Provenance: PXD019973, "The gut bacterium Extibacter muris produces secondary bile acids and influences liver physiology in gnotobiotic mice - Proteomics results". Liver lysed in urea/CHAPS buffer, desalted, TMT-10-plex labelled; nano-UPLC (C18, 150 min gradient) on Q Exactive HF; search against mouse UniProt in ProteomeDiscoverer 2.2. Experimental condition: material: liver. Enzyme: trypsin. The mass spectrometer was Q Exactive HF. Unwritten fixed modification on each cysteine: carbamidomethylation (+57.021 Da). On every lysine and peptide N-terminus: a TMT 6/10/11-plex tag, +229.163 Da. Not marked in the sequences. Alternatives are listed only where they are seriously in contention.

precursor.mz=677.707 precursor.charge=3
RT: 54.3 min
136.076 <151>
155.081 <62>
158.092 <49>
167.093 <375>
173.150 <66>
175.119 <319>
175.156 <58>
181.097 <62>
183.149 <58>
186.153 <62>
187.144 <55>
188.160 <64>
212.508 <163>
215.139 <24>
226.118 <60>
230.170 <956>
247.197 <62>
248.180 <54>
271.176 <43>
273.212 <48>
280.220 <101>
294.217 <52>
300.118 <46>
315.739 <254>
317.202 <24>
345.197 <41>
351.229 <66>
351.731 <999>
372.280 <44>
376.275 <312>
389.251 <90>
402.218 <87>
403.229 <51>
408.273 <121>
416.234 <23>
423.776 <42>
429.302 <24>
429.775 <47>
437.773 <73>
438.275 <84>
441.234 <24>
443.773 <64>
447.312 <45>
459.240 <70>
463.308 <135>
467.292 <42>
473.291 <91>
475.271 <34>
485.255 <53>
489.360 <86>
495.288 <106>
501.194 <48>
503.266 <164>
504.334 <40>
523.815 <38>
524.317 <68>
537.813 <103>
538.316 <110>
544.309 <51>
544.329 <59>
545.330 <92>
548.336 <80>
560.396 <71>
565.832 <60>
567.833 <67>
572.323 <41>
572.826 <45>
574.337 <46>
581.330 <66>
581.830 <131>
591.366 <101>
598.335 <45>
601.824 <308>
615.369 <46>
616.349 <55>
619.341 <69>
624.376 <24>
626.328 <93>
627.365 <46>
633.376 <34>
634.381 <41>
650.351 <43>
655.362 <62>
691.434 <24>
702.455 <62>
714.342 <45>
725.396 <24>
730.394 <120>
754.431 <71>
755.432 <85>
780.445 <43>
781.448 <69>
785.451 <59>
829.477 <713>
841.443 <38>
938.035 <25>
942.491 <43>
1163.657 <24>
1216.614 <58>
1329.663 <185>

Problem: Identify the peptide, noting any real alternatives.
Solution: KDPSSNDPLTETIR
Reliability: confident

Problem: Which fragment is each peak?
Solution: [(158.092, "y(1)-NH3"), (175.119, "y(1)"), (230.170, "whole tag"), (271.176, "y(2)-NH3"), (294.217, "b(1)++"), (300.118, "int DPS"), (351.731, "b(2)++"), (389.251, "y(3)"), (441.234, "int PLTE"), (443.773, "b(4)++"), (501.194, "int PSSND"), (544.309, "b(6)++"), (601.824, "b(7)++"), (619.341, "y(5)"), (650.351, "b(8)++"), (655.362, "int PLTETI"), (702.455, "b(2)"), (714.342, "y(13)-NH3++"), (829.477, "y(7)"), (1329.663, "y(12)")]